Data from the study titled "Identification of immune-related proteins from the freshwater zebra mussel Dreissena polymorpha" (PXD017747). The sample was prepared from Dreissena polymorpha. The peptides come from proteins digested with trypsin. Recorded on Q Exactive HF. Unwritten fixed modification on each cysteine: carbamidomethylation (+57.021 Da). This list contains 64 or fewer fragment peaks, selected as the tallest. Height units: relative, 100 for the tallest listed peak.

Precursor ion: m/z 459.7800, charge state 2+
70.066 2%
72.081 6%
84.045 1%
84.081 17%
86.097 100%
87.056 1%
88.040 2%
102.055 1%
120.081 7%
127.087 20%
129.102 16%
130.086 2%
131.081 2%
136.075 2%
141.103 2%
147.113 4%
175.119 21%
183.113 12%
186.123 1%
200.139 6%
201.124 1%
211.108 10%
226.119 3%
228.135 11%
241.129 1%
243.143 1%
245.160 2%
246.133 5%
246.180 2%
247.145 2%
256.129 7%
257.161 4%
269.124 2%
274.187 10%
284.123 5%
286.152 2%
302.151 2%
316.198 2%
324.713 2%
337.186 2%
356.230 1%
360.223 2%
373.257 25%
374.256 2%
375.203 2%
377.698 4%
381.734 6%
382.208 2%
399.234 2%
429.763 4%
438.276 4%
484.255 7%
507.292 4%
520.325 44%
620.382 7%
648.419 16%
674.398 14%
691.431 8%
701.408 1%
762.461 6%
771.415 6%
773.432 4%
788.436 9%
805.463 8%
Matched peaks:
86.097  imm(L/I)
520.325  y4
373.257  y3
175.119  y1
674.398  y5-NH3
228.135  b2
274.187  y2
211.108  b2-NH3
788.436  y6-NH3
691.431  y5
805.463  y6
120.081  imm(F)
72.081  imm(V)
200.139  a2
257.161  y2-NH3
247.145  internal-FV
399.234  b3
286.152  internal-NK(+43.01)
382.208  b3-NH3
356.230  y3-NH3
87.056  imm(N)
Best match: LNK(+43.01)FVVR (highly likely, 85%)
Modifications: carbamylation on K3 | Molecular formula: C42H71N13O10 | Calculated mass: 917.5447 Da | Error: +0.8 ppm | From protein: Filamin-A (DPMN_032751, A0A9D4RKE0) | Residues: 654-660 | Precursor neutral mass: 917.545 Da | Order taken from the database: none